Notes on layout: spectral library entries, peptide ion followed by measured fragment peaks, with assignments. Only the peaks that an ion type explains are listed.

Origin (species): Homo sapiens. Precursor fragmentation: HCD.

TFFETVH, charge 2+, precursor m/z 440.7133
[110.0716:35] [imm H] [120.0811:106] [imm F] [156.0770:245] [y1] [221.1287:999] [a2]
[249.1236:254] [b2] [255.1454:55] [y2] [267.1497:25] [internal FF-CO] [277.1191:30] [internal FE]
[295.1445:14] [internal FF] [316.6554:39] [y5++] [356.1926:76] [y3] [360.1550:34] [internal FET-H2O]
[378.1658:34] [internal FET] [390.1898:36] [y6++] [396.1915:14] [b3] [431.7086:19] [precursor-H2O++]
[467.2245:36] [y4-H2O] [477.2344:15] [internal FETV] [485.2360:120] [y4] [614.2937:38] [y5-H2O]
[632.3044:836] [y5] [779.3708:60] [y6]
Est. probability: 0.99

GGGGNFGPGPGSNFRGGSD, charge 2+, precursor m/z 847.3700
[115.0503:131] [b2] [120.0811:398] [imm F] [127.0866:177] [internal GP-CO] [155.0815:239] [internal GP]
[172.0713:240] [b3] [212.1035:118] [internal GPG] [229.0938:246] [b4] [262.1183:142] [internal NF]
[319.1409:104] [internal GNF] [326.1093:633] [b5-NH3] [343.1364:170] [b5] [473.1757:288] [b6-NH3]
[490.2034:128] [b6] [491.2201:195] [y5] [497.2219:313] [y10++] [530.1990:268] [b7-NH3]
[574.2595:353] [y12++] [602.7710:132] [y13++] [638.2869:202] [y6] [752.3312:178] [y7]
[839.3629:239] [y8] [896.3875:252] [y9] [976.4172:95] [y10-NH3] [993.4380:663] [y10]
[1050.4612:380] [y11] [1130.4930:126] [y12-NH3] [1147.5122:999] [y12] [1186.5304:125] [y13-H2O]
[1204.5339:884] [y13] [1351.6040:137] [y14]
Est. probability: 0.99

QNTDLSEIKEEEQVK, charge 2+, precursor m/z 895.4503
[129.1030:124] [y1-H2O] [130.0871:37] [y1-NH3] [147.1136:99] [y1] [215.1407:341] [internal EI-CO]
[225.1249:37] [internal EI-H2O] [243.1112:39] [b2] [243.1350:57] [internal EI] [327.1339:43] [b3-NH3]
[357.2170:50] [y3-NH3] [374.2435:39] [y3] [442.1605:109] [b4-NH3] [503.2880:48] [y4]
[555.2448:48] [b5-NH3] [609.8210:43] [y10++] [632.3294:49] [y5] [666.3635:41] [y11++]
[723.8726:39] [y12++] [743.3612:39] [y6-H2O] [761.3693:128] [y6] [774.3947:133] [y13++]
[822.3824:43] [b14++] [822.9123:51] [y14-NH3++] [831.4152:222] [y14++] [831.9158:285] [y14++ 13C]
[884.4061:61] [b8-NH3] [886.4489:264] [precursor-H2O++] [886.9407:999] [precursor-NH3++] [889.4703:172] [y7]
[1002.5623:57] [y8] [1131.6077:57] [y9] [1218.6292:209] [y10] [1331.7153:41] [y11]
[1446.7511:42] [y12] [1547.7571:47] [y13]
Est. probability: 0.99

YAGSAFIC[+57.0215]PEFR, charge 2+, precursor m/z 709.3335
[101.0717:77] [internal AG-CO] [120.0814:442] [imm F] [129.0661:64] [internal AG] [136.0761:999] [imm Y]
[158.0928:71] [y1-NH3] [175.1195:300] [y1] [207.1134:621] [a2] [235.1083:453] [b2]
[292.1295:155] [b3] [322.1883:234] [y2] [361.1517:102] [b4-H2O] [531.2558:84] [y4-NH3]
[548.2842:448] [y4] [821.3988:599] [y6] [968.4675:764] [y7] [1039.5050:360] [y8]
[1126.5365:136] [y9] [1183.5582:523] [y10] [1254.5975:88] [y11]
Est. probability: 0.99

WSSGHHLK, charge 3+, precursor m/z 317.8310
[110.0715:715] [imm H] [129.1024:388] [y1-H2O] [130.0863:327] [y1-NH3] [147.1128:317] [y1]
[159.0916:999] [imm W] [199.1314:141] [y3++] [260.1967:206] [y2] [264.1087:58] [internal SGH-H2O]
[267.6608:128] [y4++] [282.1191:65] [internal SGH] [296.1731:154] [y5++] [312.1555:165] [precursor-NH3+++]
[330.6827:71] [y6-H2O++] [332.1463:127] [internal GHH] [339.6875:250] [y6++] [369.1517:113] [internal SSGH]
[374.1978:106] [y7-H2O++] [383.2037:211] [y7++] [397.2560:327] [y3] [419.1785:110] [internal SGHH]
[445.2310:88] [internal GHHL] [534.3134:80] [y4] [591.3378:228] [y5] [678.3692:114] [y6]
Est. probability: 0.99

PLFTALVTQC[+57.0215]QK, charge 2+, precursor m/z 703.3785
[120.0810:111] [imm F] [129.1029:53] [y1-H2O] [147.1128:45] [y1] [183.1492:999] [a2]
[211.1441:871] [b2] [231.1129:34] [internal FT-H2O] [249.1234:33] [internal FT] [258.1448:37] [y2-NH3]
[275.1709:43] [y2] [286.1758:37] [internal TAL] [289.0959:56] [internal QC[+57.0215]] [302.1490:63] [internal FTA-H2O]
[320.1599:42] [internal FTA] [358.2125:207] [b3] [385.2437:34] [internal TALV] [390.1425:31] [internal TQC[+57.0215]]
[433.2433:32] [internal LFTA] [435.2025:228] [y3] [441.2500:85] [b4-H2O] [459.2576:86] [b4]
[502.3041:49] [a5] [512.2881:128] [b5-H2O] [530.2979:130] [b5] [563.2599:109] [y4]
[615.3831:34] [a6] [625.3670:32] [b6-H2O] [643.3812:109] [b6] [664.3077:469] [y5]
[694.3718:38] [precursor-H2O++] [763.3763:357] [y6] [876.4606:360] [y7] [947.4975:296] [y8]
[1031.5143:30] [y9-NH3] [1048.5454:393] [y9] [1177.6038:32] [y10-H2O] [1178.5807:31] [y10-NH3]
[1195.6144:476] [y10] [1308.6978:80] [y11]
Est. probability: 0.99